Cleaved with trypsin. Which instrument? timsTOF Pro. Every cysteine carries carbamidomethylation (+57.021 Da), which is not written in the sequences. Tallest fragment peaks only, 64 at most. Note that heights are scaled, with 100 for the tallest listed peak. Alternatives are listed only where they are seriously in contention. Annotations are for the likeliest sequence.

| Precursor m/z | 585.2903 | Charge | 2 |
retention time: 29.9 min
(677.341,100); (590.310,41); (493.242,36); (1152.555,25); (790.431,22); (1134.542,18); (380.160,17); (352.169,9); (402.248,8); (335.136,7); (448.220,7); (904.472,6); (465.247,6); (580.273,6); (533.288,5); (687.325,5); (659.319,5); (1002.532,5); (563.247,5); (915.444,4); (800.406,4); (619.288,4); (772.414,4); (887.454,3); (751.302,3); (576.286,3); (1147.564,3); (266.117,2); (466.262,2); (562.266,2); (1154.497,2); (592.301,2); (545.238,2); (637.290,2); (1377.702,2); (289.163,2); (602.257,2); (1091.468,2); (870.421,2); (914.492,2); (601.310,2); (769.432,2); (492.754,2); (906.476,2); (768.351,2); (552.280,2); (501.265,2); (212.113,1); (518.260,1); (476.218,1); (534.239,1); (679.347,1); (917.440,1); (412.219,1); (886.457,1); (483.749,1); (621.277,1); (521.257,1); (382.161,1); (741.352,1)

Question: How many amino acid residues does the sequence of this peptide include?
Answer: Peptide length = 11 residues.

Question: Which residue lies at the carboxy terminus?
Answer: R (arginine).

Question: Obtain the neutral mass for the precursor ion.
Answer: 1168.566 Da, from (m/z − 1.00728) × 2.

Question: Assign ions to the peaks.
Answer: b3 = 266.117, y2 = 289.163, b4 = 380.160, y3 = 402.248, internal-PNLS = 412.219, a5 = 465.247, b5-NH3 = 476.218, y9-NH3 2+ = 492.754, b5 = 493.242, y9 2+ = 501.265, y10-NH3 2+ = 521.257, y4 = 533.288, a6 = 552.280, b6-H2O = 562.266, b6-NH3 = 563.247, precursor-H2O 2+ = 576.286, b6 = 580.273, y5 = 590.310, b7-H2O = 619.288, b7 = 637.290, y6 = 677.341, b8-NH3 = 751.302, y7-H2O = 772.414, y7 = 790.431, y8-H2O = 886.457, y8-NH3 = 887.454, y8 = 904.472

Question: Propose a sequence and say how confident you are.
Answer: (-17.03)-QGPNLSGMINR
Confidence in the match: confident, 99%

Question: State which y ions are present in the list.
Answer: y2, y3, y4, y5, y6, y7, y8 and y9.